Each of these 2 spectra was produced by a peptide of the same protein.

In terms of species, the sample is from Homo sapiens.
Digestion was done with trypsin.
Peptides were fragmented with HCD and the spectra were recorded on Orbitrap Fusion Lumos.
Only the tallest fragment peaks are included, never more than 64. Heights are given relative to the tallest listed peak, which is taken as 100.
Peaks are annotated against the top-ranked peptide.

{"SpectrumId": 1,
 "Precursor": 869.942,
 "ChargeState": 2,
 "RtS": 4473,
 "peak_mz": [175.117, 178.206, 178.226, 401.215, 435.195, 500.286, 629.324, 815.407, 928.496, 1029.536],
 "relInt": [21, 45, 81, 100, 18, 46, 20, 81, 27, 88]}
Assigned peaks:
175.12,y1
401.22,y3
500.29,y4
629.32,y5
815.41,y6
928.50,y7
1029.54,y8
Ranked matches: {"[Gln->pyro-Glu]-QELNK[GG]TIWEVPER": "firm, 99%"}

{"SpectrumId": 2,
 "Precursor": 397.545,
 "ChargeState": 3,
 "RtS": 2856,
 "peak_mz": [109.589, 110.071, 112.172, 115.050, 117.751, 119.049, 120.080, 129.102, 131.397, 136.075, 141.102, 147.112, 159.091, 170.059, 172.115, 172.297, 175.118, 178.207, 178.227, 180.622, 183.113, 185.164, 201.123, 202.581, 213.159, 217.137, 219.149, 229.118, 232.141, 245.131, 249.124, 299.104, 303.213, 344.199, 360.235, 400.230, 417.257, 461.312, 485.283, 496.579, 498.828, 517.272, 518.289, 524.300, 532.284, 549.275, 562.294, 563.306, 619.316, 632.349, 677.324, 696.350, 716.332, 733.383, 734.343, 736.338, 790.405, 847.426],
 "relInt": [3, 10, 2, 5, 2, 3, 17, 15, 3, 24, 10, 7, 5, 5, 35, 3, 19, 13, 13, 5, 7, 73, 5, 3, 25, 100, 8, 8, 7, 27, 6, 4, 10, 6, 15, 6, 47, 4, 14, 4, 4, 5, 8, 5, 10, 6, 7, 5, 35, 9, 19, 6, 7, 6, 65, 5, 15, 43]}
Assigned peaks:
175.12,y1
185.16,internal LV-CO
201.12,internal LD-CO
213.16,internal LV
217.14,a2
229.12,internal LD
245.13,b2
344.20,b3
400.23,y2-NH3
417.26,y2
532.28,y3
619.32,y4
716.33,y5-H2O
734.34,y5
847.43,y6
Ranked matches: {"MLVLDSDK[GG]R": "firm, 99%"}

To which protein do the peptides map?
Mitogen-activated protein kinase 14 (MAPK14, Q16539).

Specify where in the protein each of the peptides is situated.
QELNKTIWEVPER (11-23), MLVLDSDKR (288-296).

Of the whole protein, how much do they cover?
That is 22 of 360 residues, so 6%.